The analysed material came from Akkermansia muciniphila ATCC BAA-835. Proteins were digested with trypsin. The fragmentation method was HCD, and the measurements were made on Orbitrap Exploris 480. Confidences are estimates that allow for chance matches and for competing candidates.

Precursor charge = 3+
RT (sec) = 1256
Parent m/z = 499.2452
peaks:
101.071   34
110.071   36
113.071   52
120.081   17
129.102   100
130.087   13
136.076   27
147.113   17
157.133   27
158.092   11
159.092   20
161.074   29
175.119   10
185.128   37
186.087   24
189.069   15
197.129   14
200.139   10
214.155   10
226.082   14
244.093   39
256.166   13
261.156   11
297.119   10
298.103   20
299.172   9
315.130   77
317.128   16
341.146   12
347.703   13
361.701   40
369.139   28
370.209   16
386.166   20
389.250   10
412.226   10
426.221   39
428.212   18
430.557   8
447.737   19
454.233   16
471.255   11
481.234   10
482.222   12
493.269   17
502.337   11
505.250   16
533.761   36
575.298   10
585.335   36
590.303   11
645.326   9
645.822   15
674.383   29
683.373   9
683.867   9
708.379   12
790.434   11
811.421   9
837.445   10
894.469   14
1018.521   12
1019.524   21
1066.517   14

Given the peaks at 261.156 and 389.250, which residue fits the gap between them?
That is a gap of 128.094, so it matches lysine (K) (residue mass 128.095).

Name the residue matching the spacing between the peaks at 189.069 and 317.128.
The match is glutamine (Q): gap 128.059, residue mass 128.059.

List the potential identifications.
GMQLGN(+0.98)GYGDLKNK (99%)

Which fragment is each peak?
- y1+, 147.11
- y2+, 261.16
- y3+, 389.25
- y4+, 502.34
- y6+, 674.38
- y7+, 837.45
- y8+, 894.47
- y8++, 447.74
- y9++, 505.25
- y10+, 1066.52
- y10++, 533.76
- y11++, 590.30
- b2+, 189.07
- b3+, 317.13
- y1-H2O+, 129.10
- y1-NH3+, 130.09
- y12-H2O++, 645.33
- y12-NH3++, 645.82
- a2+, 161.07
- internal QLG, 299.17
- internal DLKN, 471.26
- immonium Q, 101.07
- immonium Y, 136.08

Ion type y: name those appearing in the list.
y1, y2, y3, y4, y6, y7, y8, y9, y10 and y11.